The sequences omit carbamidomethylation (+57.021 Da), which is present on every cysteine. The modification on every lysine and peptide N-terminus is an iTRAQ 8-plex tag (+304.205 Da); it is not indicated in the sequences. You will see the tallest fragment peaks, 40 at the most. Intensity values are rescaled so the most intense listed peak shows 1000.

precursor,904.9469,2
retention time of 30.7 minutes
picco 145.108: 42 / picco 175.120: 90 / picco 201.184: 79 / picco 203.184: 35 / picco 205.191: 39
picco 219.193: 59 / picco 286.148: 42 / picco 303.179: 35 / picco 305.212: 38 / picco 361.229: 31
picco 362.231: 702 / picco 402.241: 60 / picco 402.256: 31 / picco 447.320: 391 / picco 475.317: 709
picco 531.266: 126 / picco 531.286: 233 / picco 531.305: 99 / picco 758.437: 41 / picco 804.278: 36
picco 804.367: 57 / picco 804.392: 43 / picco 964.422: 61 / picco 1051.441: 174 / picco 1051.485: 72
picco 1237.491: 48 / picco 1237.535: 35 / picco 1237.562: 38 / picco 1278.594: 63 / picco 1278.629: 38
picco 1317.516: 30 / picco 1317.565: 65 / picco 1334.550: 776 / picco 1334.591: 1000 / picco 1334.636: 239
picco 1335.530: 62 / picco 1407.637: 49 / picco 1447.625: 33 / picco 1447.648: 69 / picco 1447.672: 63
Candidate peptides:
- GLPWSCSADEVQR (99%)
PTMs: only the fixed ones | Chemical formula: C70[13C]7H121N22[15N]O25S | Theoretical neutral mass: 1807.8830 Da | Error: -2.1 ppm | Bonds covered: 10 of 12 | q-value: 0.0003 | Protein's organism: Felis catus
Fragment ions: 175.120 y1, 286.148 y2-NH3, 303.179 y2, 305.212 intact tag, 362.231 b1, 402.241 y3, 447.320 a2, 475.317 b2, 531.286 y4, 758.437 b4, 804.392 y7, 964.422 y8, 1051.441 y9, 1237.535 y10, 1278.594 b9, 1317.565 y11-NH3, 1334.591 y11, 1407.637 b10, 1447.672 y12

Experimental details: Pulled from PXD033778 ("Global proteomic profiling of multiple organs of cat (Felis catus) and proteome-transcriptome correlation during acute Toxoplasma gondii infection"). Species of origin: Felis catus. The sample: time: 7 days post-infection. Digestion was done with trypsin. For these measurements the instrument was TripleTOF 5600.